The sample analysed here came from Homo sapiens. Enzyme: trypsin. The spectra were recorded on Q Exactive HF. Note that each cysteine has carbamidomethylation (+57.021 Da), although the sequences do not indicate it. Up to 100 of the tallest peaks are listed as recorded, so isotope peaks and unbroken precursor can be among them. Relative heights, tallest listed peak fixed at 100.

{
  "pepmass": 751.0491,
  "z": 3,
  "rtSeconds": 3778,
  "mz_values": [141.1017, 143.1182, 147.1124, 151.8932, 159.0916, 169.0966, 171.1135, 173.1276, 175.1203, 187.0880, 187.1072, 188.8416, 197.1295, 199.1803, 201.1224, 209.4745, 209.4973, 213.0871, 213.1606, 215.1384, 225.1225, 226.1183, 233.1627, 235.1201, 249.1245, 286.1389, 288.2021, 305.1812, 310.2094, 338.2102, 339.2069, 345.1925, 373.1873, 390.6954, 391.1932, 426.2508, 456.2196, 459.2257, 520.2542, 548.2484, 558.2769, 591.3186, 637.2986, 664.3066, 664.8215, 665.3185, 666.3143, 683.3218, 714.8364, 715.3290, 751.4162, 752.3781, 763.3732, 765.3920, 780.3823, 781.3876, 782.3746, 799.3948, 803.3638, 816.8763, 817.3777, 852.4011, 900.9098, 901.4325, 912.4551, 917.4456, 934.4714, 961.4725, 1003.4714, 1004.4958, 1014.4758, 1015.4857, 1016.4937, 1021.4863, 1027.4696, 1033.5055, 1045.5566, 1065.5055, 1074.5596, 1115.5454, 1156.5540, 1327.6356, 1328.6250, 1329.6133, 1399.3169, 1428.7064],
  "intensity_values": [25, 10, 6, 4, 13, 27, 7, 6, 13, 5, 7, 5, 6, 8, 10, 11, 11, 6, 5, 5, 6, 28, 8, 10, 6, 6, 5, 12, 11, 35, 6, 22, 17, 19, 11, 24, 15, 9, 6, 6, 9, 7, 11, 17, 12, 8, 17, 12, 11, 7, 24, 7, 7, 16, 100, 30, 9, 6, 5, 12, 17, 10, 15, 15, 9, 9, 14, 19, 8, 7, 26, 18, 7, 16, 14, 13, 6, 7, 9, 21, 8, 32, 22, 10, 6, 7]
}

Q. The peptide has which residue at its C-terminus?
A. R, that is, arginine.

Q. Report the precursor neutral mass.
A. Taking the proton mass 1.00728 off the m/z and then multiplying by 3 gives 2250.125 Da.

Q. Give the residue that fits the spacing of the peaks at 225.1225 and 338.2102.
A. The peaks are 113.0877 apart, matching leucine or isoleucine (L/I) with residue mass 113.0841.

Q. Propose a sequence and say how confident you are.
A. (-17.03)-QILLPAGFTPDTPHPPCPPGR
Confidence: very high, 99%

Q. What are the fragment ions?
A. 141.10 (PA-CO internal), 169.10 (PA internal), 175.12 (y1+), 197.13 (a2+), 213.09 (PD internal), 225.12 (b2+), 226.12 (PAG internal), 235.12 (PH internal), 249.12 (FT internal), 310.21 (a3+), 338.21 (b3+), 373.19 (PAGF internal), 390.70 (y7++), 391.19 (y7++ M+1), 426.25 (y4+), 459.23 (y8++), 548.25 (PDTPH internal), 558.28 (y10++), 664.31 (y12++), 666.31 (y6-NH3+), 683.32 (y6+), 714.84 (y13++), 780.38 (y7+), 781.39 (y7+ M+1), 816.88 (y15++), 817.38 (y15++ M+1), 852.40 (y16++), 917.45 (y8+), 1014.48 (y9+), 1015.49 (y9+ M+1), 1016.49 (y9+ M+2), 1115.55 (y10+), 1327.64 (y12+)

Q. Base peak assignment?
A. The signal at m/z 780.3823 corresponds to y7+, namely the last 7 residues (PPCPPGR), charge 1+.

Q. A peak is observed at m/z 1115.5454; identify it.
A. The ion y10+ gives the peak at m/z 1115.5454; it corresponds to the last 10 residues (TPHPPCPPGR), charge 1+.

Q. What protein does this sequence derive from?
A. Ciliary microtubule inner protein 2A (CIMIP2A, Q6J272), residues 123 to 143.

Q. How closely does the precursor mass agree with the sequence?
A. The deviation from the calculated m/z of 751.0491 is 0.0 ppm.